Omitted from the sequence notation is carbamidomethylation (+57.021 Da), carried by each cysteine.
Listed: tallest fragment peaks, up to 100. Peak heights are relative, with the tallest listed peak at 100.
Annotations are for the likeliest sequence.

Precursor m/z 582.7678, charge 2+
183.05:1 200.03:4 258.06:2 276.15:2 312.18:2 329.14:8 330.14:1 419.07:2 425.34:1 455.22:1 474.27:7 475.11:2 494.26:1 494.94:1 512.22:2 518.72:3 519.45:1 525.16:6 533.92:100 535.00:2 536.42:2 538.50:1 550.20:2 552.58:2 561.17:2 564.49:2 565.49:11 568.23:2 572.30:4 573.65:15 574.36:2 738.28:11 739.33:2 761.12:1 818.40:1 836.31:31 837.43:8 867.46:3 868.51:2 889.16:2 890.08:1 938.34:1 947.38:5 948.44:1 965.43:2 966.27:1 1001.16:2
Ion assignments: y2 at 276.15; y5 at 572.30; y7 at 836.31; y8 at 965.43; b2 at 200.03; b3 at 329.14; y7-H3PO4 at 738.28; y8-H3PO4 at 867.46; y8-H2O at 947.38; y8-H2O++ at 474.27; precursor-H3PO4++ at 533.92; precursor-H2O++ at 573.65; y7 isotope at 837.43; y8-H3PO4 isotope at 868.51; y8 isotope at 966.27
Top candidate: AQEPS[Phospho]PAKEK
Posterior probability: 0.99
Alternatives: none
Calculated monoisotopic mass: 1163.5224 Da | Precursor mass error: -1.1 ppm | Source protein: Ubiquitin carboxyl-terminal hydrolase 42 (Usp42, B2RQC2) | Location: 932-941 | Measured neutral mass: 1163.521 Da

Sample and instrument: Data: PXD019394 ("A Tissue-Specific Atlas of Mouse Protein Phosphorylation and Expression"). Source organism: Mus musculus. Sample conditions: run type: fraction series; material: testis; extract: phosphopeptides, SCX-IMAC enrichment; fraction: 9. The digestion used trypsin. The spectra come from LTQ Orbitrap, and fragmentation was by CID. Low-resolution MS/MS; allow 0.5 m/z on fragment masses.